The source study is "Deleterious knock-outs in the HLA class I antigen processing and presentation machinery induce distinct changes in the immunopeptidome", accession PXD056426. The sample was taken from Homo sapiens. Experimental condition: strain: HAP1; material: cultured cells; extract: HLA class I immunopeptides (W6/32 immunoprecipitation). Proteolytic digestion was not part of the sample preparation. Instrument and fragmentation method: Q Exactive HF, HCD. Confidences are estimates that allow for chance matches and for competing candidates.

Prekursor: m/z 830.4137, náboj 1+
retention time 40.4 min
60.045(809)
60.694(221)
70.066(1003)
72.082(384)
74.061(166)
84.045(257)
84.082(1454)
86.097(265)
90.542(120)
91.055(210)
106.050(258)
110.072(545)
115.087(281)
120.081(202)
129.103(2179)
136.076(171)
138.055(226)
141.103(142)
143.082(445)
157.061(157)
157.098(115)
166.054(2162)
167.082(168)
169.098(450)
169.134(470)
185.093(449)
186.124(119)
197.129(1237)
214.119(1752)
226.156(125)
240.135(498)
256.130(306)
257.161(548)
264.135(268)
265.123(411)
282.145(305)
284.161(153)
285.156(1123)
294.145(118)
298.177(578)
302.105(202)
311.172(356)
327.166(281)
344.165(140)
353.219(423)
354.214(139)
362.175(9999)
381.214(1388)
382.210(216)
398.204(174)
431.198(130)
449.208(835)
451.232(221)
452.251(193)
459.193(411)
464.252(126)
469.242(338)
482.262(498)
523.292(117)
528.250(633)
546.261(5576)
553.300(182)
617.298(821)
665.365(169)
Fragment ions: 60.045 is imm(S) | 70.066 is imm(P) | 72.082 is imm(V) | 115.087 is a2 | 141.103 is internal-AP-CO | 143.082 is b2 | 157.098 is internal-PS-CO | 166.054 is y1 | 167.082 is internal-PS-H2O | 169.098 is internal-AP | 169.134 is internal-PV-CO | 185.093 is internal-PS | 186.124 is a3 | 197.129 is internal-PV | 214.119 is b3 | 240.135 is internal-AAP | 256.130 is internal-APS | 257.161 is a4 | 264.135 is internal-PSP-H2O | 265.123 is y2 | 282.145 is internal-PSP | 284.161 is internal-SPV | 285.156 is b4 | 298.177 is y3-CH4SO | 311.172 is internal-AAAP | 327.166 is internal-AAPS | 344.165 is y3-H2O | 354.214 is a5 | 362.175 is y3 | 381.214 is internal-PSPV | 382.210 is b5 | 431.198 is y4-H2O | 449.208 is y4 | 451.232 is b6-H2O | 469.242 is b6 | 482.262 is y5-CH4SO | 528.250 is y5-H2O | 546.261 is y5 | 553.300 is y6-CH4SO | 617.298 is y6 | 665.365 is b8
Top candidate: AAAAPSPVM(ox)
Confidence: 98%
PTMs: oxidation on M9; Molecular formula: C35H59N9O12S; Precursor error: +7.3 ppm; Share of listed intensity explained: 81%; Cleavages seen: 7 of 8; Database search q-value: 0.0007; Neutral mass: 829.406 Da; Order not fixed by the main ion series: none